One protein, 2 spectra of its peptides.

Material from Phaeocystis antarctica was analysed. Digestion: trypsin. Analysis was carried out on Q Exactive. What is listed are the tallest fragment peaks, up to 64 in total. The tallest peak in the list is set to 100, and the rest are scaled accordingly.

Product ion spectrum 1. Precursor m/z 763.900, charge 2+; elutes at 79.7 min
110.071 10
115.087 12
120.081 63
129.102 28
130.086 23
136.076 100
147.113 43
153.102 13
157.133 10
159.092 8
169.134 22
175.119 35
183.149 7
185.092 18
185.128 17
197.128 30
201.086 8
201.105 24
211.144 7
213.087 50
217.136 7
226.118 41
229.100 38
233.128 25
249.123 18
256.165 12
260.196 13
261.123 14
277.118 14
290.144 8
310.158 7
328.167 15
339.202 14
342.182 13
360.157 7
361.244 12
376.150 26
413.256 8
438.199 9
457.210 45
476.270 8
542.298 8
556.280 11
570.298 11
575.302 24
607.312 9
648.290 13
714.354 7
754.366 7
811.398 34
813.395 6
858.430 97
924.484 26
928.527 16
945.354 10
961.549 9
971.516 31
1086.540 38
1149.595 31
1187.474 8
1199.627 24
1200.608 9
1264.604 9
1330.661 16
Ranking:
  VPMIDLPLGATEDR (99%)
Matched peaks:
110.071 10 n/a
115.087 12 n/a
120.081 63 n/a
129.102 28 n/a
130.086 23 n/a
136.076 100 n/a
147.113 43 n/a
153.102 13 n/a
157.133 10 n/a
159.092 8 n/a
169.134 22 a2+
175.119 35 y1+
183.149 7 n/a
185.092 18 n/a
185.128 17 n/a
197.128 30 b2+
201.086 8 n/a
201.105 24 n/a
211.144 7 n/a
213.087 50 n/a
217.136 7 n/a
226.118 41 n/a
229.100 38 n/a
233.128 25 n/a
249.123 18 n/a
256.165 12 n/a
260.196 13 n/a
261.123 14 n/a
277.118 14 n/a
290.144 8 y2+
310.158 7 b3-H2O+
328.167 15 b3+
339.202 14 internal PLGA
342.182 13 internal PMI
360.157 7 internal MID
361.244 12 n/a
376.150 26 n/a
413.256 8 n/a
438.199 9 n/a
457.210 45 internal PMID
476.270 8 n/a
542.298 8 n/a
556.280 11 b5+
570.298 11 internal PMIDL
575.302 24 n/a
607.312 9 n/a
648.290 13 y6+
714.354 7 y13++
754.366 7 n/a
811.398 34 n/a
813.395 6 n/a
858.430 97 y8+
924.484 26 n/a
928.527 16 n/a
945.354 10 n/a
961.549 9 n/a
971.516 31 y9+
1086.540 38 y10+
1149.595 31 n/a
1187.474 8 n/a
1199.627 24 y11+
1200.608 9 n/a
1264.604 9 n/a
1330.661 16 y12+
Probably mixed in: YPDPQLGFMDTIK, charge 2, m/z 762.87; its peaks: y1+ 147.113, y2+ 260.196, b2+ 261.123, y3+ 361.244, b3+ 376.150, y4+ 476.270, y5+ 607.312, y7+ 811.398, y8+ 924.484, y10+ 1149.595

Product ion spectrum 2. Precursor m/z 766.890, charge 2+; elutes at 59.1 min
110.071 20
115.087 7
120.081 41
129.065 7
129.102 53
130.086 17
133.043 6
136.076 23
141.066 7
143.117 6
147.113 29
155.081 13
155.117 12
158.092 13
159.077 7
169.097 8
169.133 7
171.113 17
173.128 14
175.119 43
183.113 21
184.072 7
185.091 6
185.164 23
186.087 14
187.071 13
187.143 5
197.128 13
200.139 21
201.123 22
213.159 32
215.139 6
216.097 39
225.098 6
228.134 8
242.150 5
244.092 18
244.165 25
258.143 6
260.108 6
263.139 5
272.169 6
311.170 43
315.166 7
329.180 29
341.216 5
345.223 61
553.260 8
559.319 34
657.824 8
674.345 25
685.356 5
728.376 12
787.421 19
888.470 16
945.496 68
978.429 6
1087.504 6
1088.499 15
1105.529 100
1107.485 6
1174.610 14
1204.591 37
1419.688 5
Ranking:
  ISQVC[Carbamidomethyl]GTLDVDGLR (99%)
Matched peaks:
110.071 20 n/a
115.087 7 n/a
120.081 41 n/a
129.065 7 n/a
129.102 53 n/a
130.086 17 n/a
133.043 6 C(cam) immonium
136.076 23 n/a
141.066 7 internal GT-H2O
143.117 6 internal GL-CO
147.113 29 n/a
155.081 13 n/a
155.117 12 n/a
158.092 13 y1-NH3+
159.077 7 internal GT
169.097 8 n/a
169.133 7 n/a
171.113 17 internal GL
173.128 14 a2+
175.119 43 y1+
183.113 21 b2-H2O+
184.072 7 n/a
185.091 6 n/a
185.164 23 n/a
186.087 14 n/a
187.071 13 n/a
187.143 5 internal TL-CO
197.128 13 internal TL-H2O
200.139 21 internal QV-CO
201.123 22 b2+
213.159 32 n/a
215.139 6 internal TL
216.097 39 internal SQ
225.098 6 n/a
228.134 8 internal QV
242.150 5 n/a
244.092 18 n/a
244.165 25 n/a
258.143 6 n/a
260.108 6 internal VC[Carbamidomethyl]
263.139 5 n/a
272.169 6 n/a
311.170 43 b3-H2O+
315.166 7 internal SQV
329.180 29 b3+
341.216 5 n/a
345.223 61 y3+
553.260 8 y10++
559.319 34 y5+
657.824 8 y12-H2O++
674.345 25 y6+
685.356 5 n/a
728.376 12 n/a
787.421 19 y7+
888.470 16 y8+
945.496 68 y9+
978.429 6 n/a
1087.504 6 y10-H2O+
1088.499 15 y10-NH3+
1105.529 100 y10+
1107.485 6 n/a
1174.610 14 n/a
1204.591 37 y11+
1419.688 5 y13+

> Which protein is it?
Mg-protoporphyrin IX chelatase (chlI, G9FIB3).

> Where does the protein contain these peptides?
VPMIDLPLGATEDR (107-120), ISQVCGTLDVDGLR (279-292).

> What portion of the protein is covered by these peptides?
8% (28 of 353 residues).